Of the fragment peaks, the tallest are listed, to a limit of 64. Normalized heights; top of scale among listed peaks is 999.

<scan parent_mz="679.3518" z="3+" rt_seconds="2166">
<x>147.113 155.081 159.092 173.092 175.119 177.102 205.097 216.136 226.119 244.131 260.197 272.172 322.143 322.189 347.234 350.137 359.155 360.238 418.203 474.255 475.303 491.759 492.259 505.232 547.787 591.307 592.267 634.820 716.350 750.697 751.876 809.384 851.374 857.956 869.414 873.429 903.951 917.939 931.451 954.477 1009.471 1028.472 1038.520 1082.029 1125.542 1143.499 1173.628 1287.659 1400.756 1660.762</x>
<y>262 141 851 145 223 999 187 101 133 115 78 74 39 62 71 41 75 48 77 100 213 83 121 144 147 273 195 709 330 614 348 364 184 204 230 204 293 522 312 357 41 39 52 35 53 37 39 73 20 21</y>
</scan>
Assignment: KTGYGEINGNAGEREISLK
P(correct): 0.90
Modifications: none; Molecular formula: C86H142N26O31; Theoretical neutral mass: 2035.0334 Da; Precursor mass error: +0.1 ppm; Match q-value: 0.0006; Source protein: FMR1-interacting protein NUFIP2 (Nufip2, Q5F2E7); Organism: Mus musculus; Neutral mass: 2035.034 Da; Order not shown by the fragments: G3-E6, G9-I16
Ion assignments: 147.113: y1, 260.197: y2, 347.234: y3, 903.951: y17^2, 954.477: y18^2, 1173.628: y11, 1287.659: y12, 1400.756: y13

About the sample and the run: Origin (species): Mus musculus. The sample: material: nuclear extract; extract: GFP-trap immunoprecipitate. The sample was digested using trypsin. Recorded with HCD fragmentation (instrument: Q Exactive HF-X).